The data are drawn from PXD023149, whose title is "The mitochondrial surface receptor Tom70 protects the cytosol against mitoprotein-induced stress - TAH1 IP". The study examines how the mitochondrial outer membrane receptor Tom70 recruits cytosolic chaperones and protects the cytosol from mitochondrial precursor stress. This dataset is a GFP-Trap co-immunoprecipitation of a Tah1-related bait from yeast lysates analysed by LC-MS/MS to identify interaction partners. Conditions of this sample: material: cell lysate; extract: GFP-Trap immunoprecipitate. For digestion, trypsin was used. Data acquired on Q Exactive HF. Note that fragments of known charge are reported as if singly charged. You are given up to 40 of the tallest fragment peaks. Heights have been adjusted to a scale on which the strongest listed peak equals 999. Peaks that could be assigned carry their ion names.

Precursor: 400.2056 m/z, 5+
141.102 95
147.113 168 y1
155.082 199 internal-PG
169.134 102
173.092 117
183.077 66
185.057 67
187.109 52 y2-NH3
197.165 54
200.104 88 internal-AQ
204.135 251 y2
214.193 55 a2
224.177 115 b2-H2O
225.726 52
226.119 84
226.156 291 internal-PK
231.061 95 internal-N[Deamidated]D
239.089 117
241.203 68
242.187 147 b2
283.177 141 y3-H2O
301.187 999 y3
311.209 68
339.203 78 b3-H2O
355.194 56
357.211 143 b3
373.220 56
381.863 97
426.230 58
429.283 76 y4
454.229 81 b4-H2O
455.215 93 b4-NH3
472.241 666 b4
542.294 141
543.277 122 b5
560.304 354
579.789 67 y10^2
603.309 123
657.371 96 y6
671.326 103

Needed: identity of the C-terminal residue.
Lysine, written K.

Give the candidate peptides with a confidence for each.
KLN[Deamidated]DAQAPKEEDNNKPGK, 0.95

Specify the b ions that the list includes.
b2, b3, b4 and b5.

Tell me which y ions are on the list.
y1, y2, y3, y4, y6 and y10.